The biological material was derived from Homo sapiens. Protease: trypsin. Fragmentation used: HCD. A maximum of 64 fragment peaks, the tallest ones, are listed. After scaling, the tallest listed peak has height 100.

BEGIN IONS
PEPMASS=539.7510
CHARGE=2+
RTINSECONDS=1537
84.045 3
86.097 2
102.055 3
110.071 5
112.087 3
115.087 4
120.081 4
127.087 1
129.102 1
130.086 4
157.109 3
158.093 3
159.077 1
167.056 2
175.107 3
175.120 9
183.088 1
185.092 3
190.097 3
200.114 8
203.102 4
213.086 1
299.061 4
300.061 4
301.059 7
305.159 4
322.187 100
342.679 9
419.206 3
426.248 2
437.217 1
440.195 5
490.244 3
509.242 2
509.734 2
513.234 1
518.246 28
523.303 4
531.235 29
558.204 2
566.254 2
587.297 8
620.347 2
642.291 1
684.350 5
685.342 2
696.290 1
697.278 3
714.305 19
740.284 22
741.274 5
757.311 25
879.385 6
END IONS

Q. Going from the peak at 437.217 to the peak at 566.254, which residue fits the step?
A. They sit 129.037 apart, and that matches glutamate (E) (residue mass 129.043).

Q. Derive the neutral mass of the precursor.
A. The expression (m/z − 1.00728) × 2 evaluates to 1077.487 Da.

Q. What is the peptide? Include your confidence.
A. (+43.01)-RPSEEDFR
Conf.: high

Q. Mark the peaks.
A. y2 (322.187) | precursor-NH3++ (531.235) | b6 (757.311) | b6-NH3 (740.284) | y1 (175.120) | b1 (200.114) | y7 (879.385) | y7++ (440.195) | y2-NH3 (305.159) | imm. F (120.081) | y1-NH3 (158.093) | y3-H2O (419.206) | imm. E-H2O (84.045) | PS internal (185.092) | imm. R-NH3 (112.087) | imm. E (102.055) | y1-H2O (157.109) | PSEED internal (558.204) | y4 (566.254) | b4 (513.234) | b5 (642.291) | y3 (437.217)